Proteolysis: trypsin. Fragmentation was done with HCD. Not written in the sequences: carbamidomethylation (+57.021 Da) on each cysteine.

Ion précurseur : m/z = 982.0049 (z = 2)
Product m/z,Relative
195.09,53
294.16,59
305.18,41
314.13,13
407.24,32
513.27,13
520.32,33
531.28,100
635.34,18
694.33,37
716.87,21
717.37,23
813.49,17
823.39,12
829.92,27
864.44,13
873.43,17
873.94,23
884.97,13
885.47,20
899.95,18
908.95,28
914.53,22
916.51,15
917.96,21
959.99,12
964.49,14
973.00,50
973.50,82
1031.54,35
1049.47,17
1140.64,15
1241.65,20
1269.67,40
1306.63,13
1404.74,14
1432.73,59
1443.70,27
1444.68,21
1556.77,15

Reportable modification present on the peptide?
The answer is no.

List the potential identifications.
GHVLLHRTPEEYPESAK
Certainty: high, 99%

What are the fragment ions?
y3 305.18 | y5 531.28 | y6 694.33 | y7 823.39 | y9 1049.47 | y11 1306.63 | y12 1443.70 | y13 1556.77 | y15^2 884.97 | b2 195.09 | b3 294.16 | b4 407.24 | b5 520.32 | b7 813.49 | b8 914.53 | b10 1140.64 | b11 1269.67 | b11^2 635.34 | b12 1432.73 | b12^2 716.87 | b14^2 829.92 | b15^2 873.43 | b16^2 908.95 | y5-H2O 513.27 | b15-H2O^2 864.44 | b16-H2O^2 899.95 | a12 1404.74 | prec-H2O^2 973.00 | prec-NH3^2 973.50 | internal-PES 314.13 | b12^2 13C 717.37 | b15^2 13C 873.94 | y15^2 13C 885.47

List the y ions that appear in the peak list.
y3, y5, y6, y7, y9, y11, y12, y13 and y15.

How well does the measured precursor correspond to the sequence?
We calculate m/z 982.0052, so the error is -0.3 ppm.

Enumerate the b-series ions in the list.
b2, b3, b4, b5, b7, b8, b10, b11, b12, b14, b15 and b16.

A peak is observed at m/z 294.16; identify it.
m/z 294.16: b3, the first 3 residues (GHV), charge 1+.